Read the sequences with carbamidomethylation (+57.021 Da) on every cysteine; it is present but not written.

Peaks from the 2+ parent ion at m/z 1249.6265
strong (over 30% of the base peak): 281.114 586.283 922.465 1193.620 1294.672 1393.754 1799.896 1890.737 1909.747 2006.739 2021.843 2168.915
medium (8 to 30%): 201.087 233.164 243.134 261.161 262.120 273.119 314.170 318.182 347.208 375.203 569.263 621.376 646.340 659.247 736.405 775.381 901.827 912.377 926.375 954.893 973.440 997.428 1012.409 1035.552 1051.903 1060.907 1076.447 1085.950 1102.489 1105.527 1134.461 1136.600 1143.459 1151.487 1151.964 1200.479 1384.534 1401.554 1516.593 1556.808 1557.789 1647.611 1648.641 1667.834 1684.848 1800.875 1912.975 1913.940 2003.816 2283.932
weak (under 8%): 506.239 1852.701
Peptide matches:
1. AEISNAIDQYVTGTIGEDEDLIK(+4.03) (99%)
Calculated monoisotopic mass: 2497.2374 Da; Error: +0.4 ppm; Matched intensity: 40%; Bonds covered: 14 of 22; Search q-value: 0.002; Protein match: Bifunctional purine biosynthesis protein ATIC (ATIC, P31939); Position in protein: 485-507; Species: Homo sapiens; Order not shown by the fragments: A1-E2, S4-A6, G16-E17, E19-K23
Peaks accounted for: 201.087 b2 | 273.119 int SNA | 314.170 b3 | 569.263 b6-NH3 | 586.283 b6 | 621.376 y5 | 736.405 y6 | 922.465 y8 | 1035.552 y9 | 1105.527 b10 | 1136.600 y10 | 1193.620 y11 | 1294.672 y12 | 1393.754 y13 | 1556.808 y14 | 1667.834 y15-NH3 | 1684.848 y15 | 1799.896 y16 | 1912.975 y17

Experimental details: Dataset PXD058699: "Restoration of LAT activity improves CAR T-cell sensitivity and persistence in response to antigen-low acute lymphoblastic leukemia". Sample organism: Homo sapiens. Cleavage enzyme: trypsin. Instrument | Q Exactive HF-X. Charge deconvolution was applied to those fragments whose charge was readable.